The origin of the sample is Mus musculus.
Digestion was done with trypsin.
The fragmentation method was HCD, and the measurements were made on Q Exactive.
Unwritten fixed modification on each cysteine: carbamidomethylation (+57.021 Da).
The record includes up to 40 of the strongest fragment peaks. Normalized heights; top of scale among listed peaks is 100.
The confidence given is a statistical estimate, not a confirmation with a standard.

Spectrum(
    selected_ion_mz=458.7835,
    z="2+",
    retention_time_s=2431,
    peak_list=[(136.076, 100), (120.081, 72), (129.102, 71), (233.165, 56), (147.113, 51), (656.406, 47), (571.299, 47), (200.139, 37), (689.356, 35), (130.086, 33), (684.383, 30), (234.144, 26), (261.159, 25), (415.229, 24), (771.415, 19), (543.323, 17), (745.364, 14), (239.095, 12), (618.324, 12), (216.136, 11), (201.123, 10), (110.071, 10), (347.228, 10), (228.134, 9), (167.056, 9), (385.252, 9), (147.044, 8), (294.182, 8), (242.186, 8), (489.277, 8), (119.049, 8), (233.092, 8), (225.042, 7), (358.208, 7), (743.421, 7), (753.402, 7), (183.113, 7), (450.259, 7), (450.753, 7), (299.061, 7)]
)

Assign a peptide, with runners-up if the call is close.
1. FLLKGPNK (prob. 99%)

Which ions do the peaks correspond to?
immonium F: 120.081
y1-H2O: 129.102
y1-NH3: 130.086
y1: 147.113
a2: 233.165
b2: 261.159
y3: 358.208
y7(2+): 385.252
y4: 415.229
y5: 543.323
b6: 656.406
Probably mixed in: RVWELSK [z=2] - y2 234.144, y3 347.228, b4 571.299, b5 684.383, b6 771.415